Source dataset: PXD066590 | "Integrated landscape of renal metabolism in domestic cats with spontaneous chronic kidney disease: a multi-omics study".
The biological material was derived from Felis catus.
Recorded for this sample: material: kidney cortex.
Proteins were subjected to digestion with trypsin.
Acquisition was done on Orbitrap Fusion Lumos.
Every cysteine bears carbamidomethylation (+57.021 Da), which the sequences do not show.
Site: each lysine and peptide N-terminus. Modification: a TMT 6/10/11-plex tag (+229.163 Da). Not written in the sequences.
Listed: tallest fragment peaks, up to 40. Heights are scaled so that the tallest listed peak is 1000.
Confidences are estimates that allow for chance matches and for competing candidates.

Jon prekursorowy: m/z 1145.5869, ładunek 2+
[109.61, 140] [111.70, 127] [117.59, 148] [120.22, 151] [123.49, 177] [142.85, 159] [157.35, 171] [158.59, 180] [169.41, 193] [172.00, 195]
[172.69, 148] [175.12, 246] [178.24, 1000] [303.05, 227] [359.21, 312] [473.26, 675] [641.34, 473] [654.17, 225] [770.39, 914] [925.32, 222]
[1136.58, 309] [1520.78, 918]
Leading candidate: ENPAEPGAVTGSATVTAFWR, 90%
Calculated monoisotopic mass: 2289.1593 Da
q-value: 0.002
Annotated peaks: [(1520.78, "y15"), (770.39, "b5"), (473.26, "b2"), (641.34, "b4"), (359.21, "b1"), (1136.58, "prec-H2O++"), (175.12, "y1")]